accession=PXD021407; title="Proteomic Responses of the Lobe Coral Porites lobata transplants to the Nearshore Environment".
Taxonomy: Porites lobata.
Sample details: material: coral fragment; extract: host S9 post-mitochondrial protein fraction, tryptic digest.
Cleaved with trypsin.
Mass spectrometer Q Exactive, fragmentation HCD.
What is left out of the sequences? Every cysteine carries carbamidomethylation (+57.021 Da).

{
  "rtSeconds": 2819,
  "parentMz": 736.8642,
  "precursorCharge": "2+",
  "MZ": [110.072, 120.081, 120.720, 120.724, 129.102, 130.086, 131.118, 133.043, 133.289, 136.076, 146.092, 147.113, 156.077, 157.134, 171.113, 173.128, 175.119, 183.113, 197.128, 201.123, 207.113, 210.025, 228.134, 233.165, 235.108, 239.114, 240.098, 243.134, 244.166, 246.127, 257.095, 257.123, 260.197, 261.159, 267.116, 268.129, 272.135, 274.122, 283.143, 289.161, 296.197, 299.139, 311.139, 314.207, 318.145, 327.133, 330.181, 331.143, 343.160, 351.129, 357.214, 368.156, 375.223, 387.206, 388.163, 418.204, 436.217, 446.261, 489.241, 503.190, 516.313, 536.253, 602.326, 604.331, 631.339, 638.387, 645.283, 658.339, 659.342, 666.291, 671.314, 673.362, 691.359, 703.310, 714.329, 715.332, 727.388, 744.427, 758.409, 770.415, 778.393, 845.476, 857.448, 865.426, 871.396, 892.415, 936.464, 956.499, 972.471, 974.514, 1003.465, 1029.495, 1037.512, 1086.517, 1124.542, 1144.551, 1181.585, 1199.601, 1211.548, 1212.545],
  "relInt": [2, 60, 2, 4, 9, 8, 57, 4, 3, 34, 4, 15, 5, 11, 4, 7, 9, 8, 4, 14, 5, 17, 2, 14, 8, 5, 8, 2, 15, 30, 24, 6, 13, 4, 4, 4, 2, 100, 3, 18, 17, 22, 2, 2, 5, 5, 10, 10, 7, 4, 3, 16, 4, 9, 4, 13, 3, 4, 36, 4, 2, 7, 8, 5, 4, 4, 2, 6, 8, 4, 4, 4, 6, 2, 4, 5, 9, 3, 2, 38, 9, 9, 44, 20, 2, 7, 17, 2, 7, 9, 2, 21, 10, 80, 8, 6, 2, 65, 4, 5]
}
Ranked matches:
1) LCLGGDSPAIAENR 99%
Chemical formula: C60H101N19O22S | Theoretical neutral mass: 1471.7089 Da | Error: +3.3 ppm | Bonds covered: 12 of 13 | Species: Porites lobata | Order not shown by the fragments: L1-C2
Assignments: 175.119 (y1), 289.161 (y2), 418.204 (y3), 489.241 (y4), 602.326 (y5), 673.362 (y6), 770.415 (y7), 857.448 (y8), 972.471 (y9), 1029.495 (y10), 1086.517 (y11), 1199.601 (y12), 274.122 (b2), 387.206 (b3), 703.310 (b7), 871.396 (b9), 272.135 (y2-NH3), 1181.585 (y12-H2O), 671.314 (y13-H2O²⁺), 1037.512 (b11-H2O), 246.127 (a2), 171.113 (internal-LG), 228.134 (internal-LGG), 331.143 (internal-CLG), 343.160 (internal-LGGD), 388.163 (internal-CLGG), 133.043 (immonium C(cam))
Likely interfering peptide: QQQIETLDQQLK, 2+, precursor 736.39. Ions: 147.113 (y1), 257.123 (b2), 260.197 (y2), 516.313 (y4), 631.339 (y5), 744.427 (y6), 845.476 (y7), 974.514 (y8)